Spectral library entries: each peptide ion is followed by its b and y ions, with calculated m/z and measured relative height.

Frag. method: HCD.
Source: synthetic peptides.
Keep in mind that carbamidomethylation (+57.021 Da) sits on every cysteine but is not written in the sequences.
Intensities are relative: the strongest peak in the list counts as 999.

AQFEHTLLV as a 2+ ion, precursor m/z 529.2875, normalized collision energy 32
1. <peak mz="118.09" i="829"/> "y1"
2. <peak mz="200.10" i="649"/> "b2"
3. <peak mz="231.17" i="999"/> "y2"
4. <peak mz="347.17" i="50"/> "b3"
5. <peak mz="357.66" i="100"/> "b6^2+"
6. <peak mz="414.21" i="90"/> "b7^2+"
7. <peak mz="582.36" i="80"/> "y5"
8. <peak mz="613.27" i="120"/> "b5"
9. <peak mz="714.32" i="350"/> "b6"
10. <peak mz="827.40" i="809"/> "b7"
11. <peak mz="858.47" i="280"/> "y7"
12. <peak mz="940.49" i="390"/> "b8"

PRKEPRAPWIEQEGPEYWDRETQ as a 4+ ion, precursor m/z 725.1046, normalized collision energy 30
1. <peak mz="147.08" i="270"/> "y1"
2. <peak mz="248.12" i="90"/> "y2"
3. <peak mz="254.16" i="30"/> "b2"
4. <peak mz="382.26" i="20"/> "b3"
5. <peak mz="417.69" i="40"/> "y6^2+"
6. <peak mz="418.25" i="10"/> "b7^2+"
7. <peak mz="454.25" i="60"/> "b11^3+"
8. <peak mz="496.94" i="50"/> "b12^3+"
9. <peak mz="499.22" i="50"/> "y7^2+"
10. <peak mz="511.30" i="110"/> "b4"
11. <peak mz="533.27" i="130"/> "y4"
12. <peak mz="539.95" i="40"/> "b13^3+"
13. <peak mz="558.96" i="70"/> "b14^3+"
14. <peak mz="559.81" i="130"/> "b9^2+"
15. <peak mz="591.31" i="20"/> "b15^3+"
16. <peak mz="608.35" i="10"/> "b5"
17. <peak mz="612.27" i="210"/> "y9^2+"
18. <peak mz="616.36" i="280"/> "b10^2+"
19. <peak mz="634.33" i="50"/> "b16^3+"
20. <peak mz="640.78" i="40"/> "y10^2+"
21. <peak mz="648.29" i="410"/> "y5"
22. <peak mz="680.88" i="420"/> "b11^2+"
23. <peak mz="744.91" i="330"/> "b12^2+"
24. <peak mz="750.71" i="20"/> "b18^3+"
25. <peak mz="809.43" i="460"/> "b13^2+"
26. <peak mz="834.37" i="589"/> "y6"
27. <peak mz="837.94" i="999"/> "b14^2+"
28. <peak mz="841.08" i="40"/> "b20^3+"
29. <peak mz="884.10" i="90"/> "b21^3+"
30. <peak mz="886.47" i="20"/> "b15^2+"
31. <peak mz="917.78" i="100"/> "b22^3+"
32. <peak mz="950.99" i="529"/> "b16^2+"
33. <peak mz="997.44" i="330"/> "y7"
34. <peak mz="1032.52" i="110"/> "b17^2+"
35. <peak mz="1126.48" i="90"/> "y8"
36. <peak mz="1223.53" i="80"/> "y9"
37. <peak mz="1280.55" i="50"/> "y10"
38. <peak mz="1409.60" i="10"/> "y11"

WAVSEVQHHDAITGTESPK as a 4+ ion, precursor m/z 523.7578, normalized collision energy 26
1. <peak mz="147.11" i="60"/> "y1"
2. <peak mz="244.17" i="160"/> "y2"
3. <peak mz="258.12" i="240"/> "b2"
4. <peak mz="281.15" i="50"/> "y5^2+"
5. <peak mz="331.20" i="120"/> "y3"
6. <peak mz="357.19" i="60"/> "b3"
7. <peak mz="360.18" i="200"/> "y7^2+"
8. <peak mz="397.18" i="60"/> "b10^3+"
9. <peak mz="420.86" i="180"/> "b11^3+"
10. <peak mz="444.22" i="120"/> "b4"
11. <peak mz="458.56" i="20"/> "b12^3+"
12. <peak mz="460.24" i="160"/> "y4"
13. <peak mz="492.24" i="50"/> "b13^3+"
14. <peak mz="507.25" i="30"/> "y14^3+"
15. <peak mz="511.25" i="30"/> "b14^3+"
16. <peak mz="537.76" i="70"/> "b9^2+"
17. <peak mz="561.29" i="200"/> "y5"
18. <peak mz="573.27" i="120"/> "b5"
19. <peak mz="579.28" i="120"/> "y16^3+"
20. <peak mz="595.27" i="210"/> "b10^2+"
21. <peak mz="612.30" i="160"/> "y17^3+"
22. <peak mz="618.31" i="819"/> "y6"
23. <peak mz="630.79" i="929"/> "b11^2+"
24. <peak mz="635.98" i="180"/> "y18^3+"
25. <peak mz="646.82" i="60"/> "y12^2+"
26. <peak mz="672.34" i="270"/> "b6"
27. <peak mz="687.33" i="240"/> "b12^2+"
28. <peak mz="710.84" i="30"/> "y13^2+"
29. <peak mz="719.36" i="999"/> "y7"
30. <peak mz="760.38" i="70"/> "y14^2+"
31. <peak mz="832.44" i="60"/> "y8"
32. <peak mz="868.42" i="240"/> "y16^2+"

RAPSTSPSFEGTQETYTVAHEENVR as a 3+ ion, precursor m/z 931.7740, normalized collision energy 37
1. <peak mz="175.12" i="310"/> "y1"
2. <peak mz="228.15" i="100"/> "b2"
3. <peak mz="274.19" i="60"/> "y2"
4. <peak mz="388.23" i="210"/> "y3"
5. <peak mz="392.19" i="300"/> "y6^2+"
6. <peak mz="392.70" i="190"/> "b8^2+"
7. <peak mz="412.23" i="100"/> "b4"
8. <peak mz="427.71" i="190"/> "y7^2+"
9. <peak mz="513.28" i="190"/> "b5"
10. <peak mz="517.27" i="330"/> "y4"
11. <peak mz="559.27" i="60"/> "b11^2+"
12. <peak mz="600.31" i="739"/> "b6"
13. <peak mz="609.79" i="140"/> "b12^2+"
14. <peak mz="646.32" i="470"/> "y5"
15. <peak mz="673.82" i="70"/> "b13^2+"
16. <peak mz="738.34" i="70"/> "b14^2+"
17. <peak mz="783.37" i="669"/> "y6"
18. <peak mz="784.39" i="729"/> "b8"
19. <peak mz="854.41" i="999"/> "y7"
20. <peak mz="931.46" i="360"/> "b9"
21. <peak mz="953.48" i="470"/> "y8"
22. <peak mz="1054.53" i="579"/> "y9"
23. <peak mz="1060.51" i="430"/> "b10"
24. <peak mz="1117.53" i="270"/> "b11"
25. <peak mz="1217.59" i="320"/> "y10"
26. <peak mz="1218.57" i="529"/> "b12"
27. <peak mz="1318.64" i="430"/> "y11"
28. <peak mz="1346.63" i="60"/> "b13"
29. <peak mz="1447.68" i="270"/> "y12"
30. <peak mz="1475.68" i="90"/> "b14"
31. <peak mz="1576.72" i="70"/> "b15"
32. <peak mz="1733.81" i="60"/> "y15"

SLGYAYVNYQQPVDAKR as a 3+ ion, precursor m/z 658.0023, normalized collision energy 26
1. <peak mz="175.12" i="70"/> "y1"
2. <peak mz="201.12" i="390"/> "b2"
3. <peak mz="258.14" i="220"/> "b3"
4. <peak mz="303.21" i="20"/> "y2"
5. <peak mz="343.20" i="60"/> "y6^2+"
6. <peak mz="374.25" i="100"/> "y3"
7. <peak mz="421.21" i="40"/> "b4"
8. <peak mz="471.26" i="10"/> "y8^2+"
9. <peak mz="489.28" i="60"/> "y4"
10. <peak mz="492.25" i="40"/> "b5"
11. <peak mz="552.79" i="40"/> "y9^2+"
12. <peak mz="588.35" i="10"/> "y5"
13. <peak mz="609.81" i="170"/> "y10^2+"
14. <peak mz="655.31" i="10"/> "b6"
15. <peak mz="659.35" i="210"/> "y11^2+"
16. <peak mz="685.40" i="480"/> "y6"
17. <peak mz="740.88" i="330"/> "y12^2+"
18. <peak mz="754.38" i="10"/> "b7"
19. <peak mz="776.40" i="470"/> "y13^2+"
20. <peak mz="813.46" i="150"/> "y7"
21. <peak mz="857.93" i="130"/> "y14^2+"
22. <peak mz="868.42" i="10"/> "b8"
23. <peak mz="886.44" i="999"/> "y15^2+"
24. <peak mz="941.52" i="120"/> "y8"
25. <peak mz="1104.58" i="80"/> "y9"
26. <peak mz="1218.62" i="140"/> "y10"
27. <peak mz="1317.69" i="50"/> "y11"

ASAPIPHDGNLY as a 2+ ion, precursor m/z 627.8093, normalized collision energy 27
1. <peak mz="159.08" i="90"/> "b2"
2. <peak mz="182.08" i="410"/> "y1"
3. <peak mz="230.11" i="20"/> "b3"
4. <peak mz="295.17" i="80"/> "y2"
5. <peak mz="327.17" i="70"/> "b4"
6. <peak mz="440.25" i="50"/> "b5"
7. <peak mz="480.73" i="20"/> "b10^2+"
8. <peak mz="513.26" i="549"/> "y9^2+"
9. <peak mz="537.27" i="20"/> "b11^2+"
10. <peak mz="548.77" i="140"/> "y10^2+"
11. <peak mz="581.26" i="20"/> "y5"
12. <peak mz="718.32" i="60"/> "y6"
13. <peak mz="815.37" i="999"/> "y7"
14. <peak mz="928.45" i="70"/> "y8"
15. <peak mz="960.45" i="200"/> "b10"
16. <peak mz="1025.51" i="699"/> "y9"
17. <peak mz="1073.54" i="200"/> "b11"
18. <peak mz="1096.54" i="80"/> "y10"

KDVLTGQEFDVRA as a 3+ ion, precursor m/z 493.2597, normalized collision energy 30
1. <peak mz="244.13" i="130"/> "b2"
2. <peak mz="246.16" i="200"/> "y2"
3. <peak mz="304.16" i="180"/> "y5^2+"
4. <peak mz="343.20" i="190"/> "b3"
5. <peak mz="345.22" i="999"/> "y3"
6. <peak mz="371.71" i="30"/> "b7^2+"
7. <peak mz="432.71" i="10"/> "y7^2+"
8. <peak mz="436.23" i="40"/> "b8^2+"
9. <peak mz="456.28" i="350"/> "b4"
10. <peak mz="460.25" i="799"/> "y4"
11. <peak mz="557.33" i="290"/> "b5"
12. <peak mz="607.32" i="929"/> "y5"
13. <peak mz="614.35" i="190"/> "b6"
14. <peak mz="736.36" i="619"/> "y6"
15. <peak mz="742.41" i="300"/> "b7"
16. <peak mz="864.42" i="20"/> "y7"
17. <peak mz="871.45" i="180"/> "b8"
18. <peak mz="921.44" i="30"/> "y8"

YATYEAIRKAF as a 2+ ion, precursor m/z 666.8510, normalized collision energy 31
1. <peak mz="166.09" i="50"/> "y1"
2. <peak mz="235.11" i="719"/> "b2"
3. <peak mz="237.12" i="270"/> "y2"
4. <peak mz="336.16" i="360"/> "b3"
5. <peak mz="365.22" i="70"/> "y3"
6. <peak mz="417.75" i="80"/> "y7^2+"
7. <peak mz="499.28" i="230"/> "y8^2+"
8. <peak mz="521.32" i="190"/> "y4"
9. <peak mz="548.79" i="70"/> "b9^2+"
10. <peak mz="549.80" i="999"/> "y9^2+"
11. <peak mz="584.31" i="440"/> "b10^2+"
12. <peak mz="585.32" i="430"/> "y10^2+"
13. <peak mz="634.40" i="240"/> "y5"
14. <peak mz="699.30" i="40"/> "b6"
15. <peak mz="705.44" i="539"/> "y6"
16. <peak mz="834.48" i="719"/> "y7"
17. <peak mz="968.48" i="80"/> "b8"
18. <peak mz="997.55" i="529"/> "y8"
19. <peak mz="1096.58" i="80"/> "b9"
20. <peak mz="1098.59" i="629"/> "y9"
21. <peak mz="1169.63" i="100"/> "y10"

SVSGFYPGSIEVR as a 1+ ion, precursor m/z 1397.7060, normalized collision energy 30
1. <peak mz="175.12" i="589"/> "y1"
2. <peak mz="274.19" i="999"/> "y2"
3. <peak mz="331.16" i="40"/> "b4"
4. <peak mz="403.23" i="70"/> "y3"
5. <peak mz="478.23" i="80"/> "b5"
6. <peak mz="516.31" i="60"/> "y4"
7. <peak mz="641.29" i="80"/> "b6"
8. <peak mz="757.42" i="350"/> "y7"
9. <peak mz="882.40" i="70"/> "b9"
10. <peak mz="920.48" i="140"/> "y8"
11. <peak mz="1067.55" i="40"/> "y9"
12. <peak mz="1124.57" i="150"/> "y10"
13. <peak mz="1211.61" i="60"/> "y11"
14. <peak mz="1223.59" i="40"/> "b12"

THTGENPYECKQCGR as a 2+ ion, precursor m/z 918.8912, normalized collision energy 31
1. <peak mz="175.12" i="29"/> "y1"
2. <peak mz="232.14" i="59"/> "y2"
3. <peak mz="239.11" i="999"/> "b2"
4. <peak mz="340.16" i="264"/> "b3"
5. <peak mz="392.17" i="88"/> "y3"
6. <peak mz="397.18" i="59"/> "b4"
7. <peak mz="520.23" i="118"/> "y4"
8. <peak mz="526.23" i="206"/> "b5"
9. <peak mz="599.26" i="59"/> "y9^2+"
10. <peak mz="640.27" i="353"/> "b6"
11. <peak mz="648.32" i="59"/> "y5"
12. <peak mz="656.28" i="59"/> "y10^2+"
13. <peak mz="749.31" i="118"/> "y12^2+"
14. <peak mz="799.84" i="470"/> "y13^2+"
15. <peak mz="808.36" i="206"/> "y6"
16. <peak mz="868.37" i="206"/> "y14^2+"
17. <peak mz="937.40" i="147"/> "y7"
18. <peak mz="1029.43" i="88"/> "b9"
19. <peak mz="1100.46" i="59"/> "y8"
20. <peak mz="1197.51" i="705"/> "y9"
21. <peak mz="1311.56" i="294"/> "y10"
22. <peak mz="1440.60" i="88"/> "y11"
23. <peak mz="1497.62" i="264"/> "y12"
24. <peak mz="1598.67" i="382"/> "y13"

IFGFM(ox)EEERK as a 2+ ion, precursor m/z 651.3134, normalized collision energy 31
1. <peak mz="147.11" i="83"/> "y1"
2. <peak mz="261.16" i="357"/> "b2"
3. <peak mz="303.21" i="143"/> "y2"
4. <peak mz="318.18" i="262"/> "b3"
5. <peak mz="419.19" i="131"/> "y6^2+"
6. <peak mz="432.26" i="143"/> "y3"
7. <peak mz="465.25" i="24"/> "b4"
8. <peak mz="492.73" i="190"/> "y7^2+"
9. <peak mz="521.24" i="606"/> "y8^2+"
10. <peak mz="561.30" i="143"/> "y4"
11. <peak mz="594.77" i="999"/> "y9^2+"
12. <peak mz="690.34" i="285"/> "y5"
13. <peak mz="837.38" i="297"/> "y6"
14. <peak mz="984.45" i="119"/> "y7"
15. <peak mz="1041.47" i="975"/> "y8"
16. <peak mz="1155.51" i="36"/> "b9"
17. <peak mz="1188.54" i="178"/> "y9"

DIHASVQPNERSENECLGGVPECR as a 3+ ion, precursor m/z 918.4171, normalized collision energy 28
1. <peak mz="175.12" i="102"/> "y1"
2. <peak mz="229.12" i="23"/> "b2"
3. <peak mz="335.15" i="182"/> "y2"
4. <peak mz="366.18" i="931"/> "b3"
5. <peak mz="437.21" i="454"/> "b4"
6. <peak mz="524.25" i="216"/> "b5"
7. <peak mz="561.24" i="204"/> "y4"
8. <peak mz="623.31" i="102"/> "b6"
9. <peak mz="717.33" i="68"/> "y6"
10. <peak mz="732.35" i="34"/> "b13^2+"
11. <peak mz="751.37" i="216"/> "b7"
12. <peak mz="774.36" i="170"/> "y7"
13. <peak mz="831.87" i="68"/> "y14^2+"
14. <peak mz="887.44" i="114"/> "y8"
15. <peak mz="933.91" i="45"/> "b16^2+"
16. <peak mz="990.45" i="68"/> "b17^2+"
17. <peak mz="1001.94" i="726"/> "y17^2+"
18. <peak mz="1018.96" i="45"/> "b18^2+"
19. <peak mz="1047.47" i="79"/> "y9"
20. <peak mz="1065.97" i="420"/> "y18^2+"
21. <peak mz="1097.00" i="57"/> "b20^2+"
22. <peak mz="1115.50" i="284"/> "y19^2+"
23. <peak mz="1159.02" i="931"/> "y20^2+"
24. <peak mz="1194.54" i="999"/> "y21^2+"
25. <peak mz="1263.07" i="68"/> "y22^2+"

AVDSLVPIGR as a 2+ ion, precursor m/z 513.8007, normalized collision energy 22
1. <peak mz="171.11" i="310"/> "b2"
2. <peak mz="232.14" i="20"/> "y2"
3. <peak mz="286.14" i="130"/> "b3"
4. <peak mz="371.23" i="10"/> "y7^2+"
5. <peak mz="373.17" i="90"/> "b4"
6. <peak mz="428.75" i="20"/> "y8^2+"
7. <peak mz="442.28" i="999"/> "y4"
8. <peak mz="478.28" i="10"/> "y9^2+"
9. <peak mz="486.26" i="290"/> "b5"
10. <peak mz="541.35" i="569"/> "y5"
11. <peak mz="585.32" i="210"/> "b6"
12. <peak mz="654.43" i="110"/> "y6"
13. <peak mz="741.46" i="130"/> "y7"
14. <peak mz="856.49" i="470"/> "y8"

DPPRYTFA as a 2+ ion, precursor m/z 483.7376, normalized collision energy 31
1. <peak mz="213.09" i="180"/> "b2"
2. <peak mz="237.12" i="230"/> "y2"
3. <peak mz="310.14" i="20"/> "b3"
4. <peak mz="365.68" i="110"/> "b6^2+"
5. <peak mz="377.70" i="40"/> "y6^2+"
6. <peak mz="426.22" i="290"/> "y7^2+"
7. <peak mz="439.21" i="140"/> "b7^2+"
8. <peak mz="629.30" i="20"/> "b5"
9. <peak mz="657.34" i="50"/> "y5"
10. <peak mz="730.35" i="230"/> "b6"
11. <peak mz="754.39" i="999"/> "y6"
12. <peak mz="877.42" i="80"/> "b7"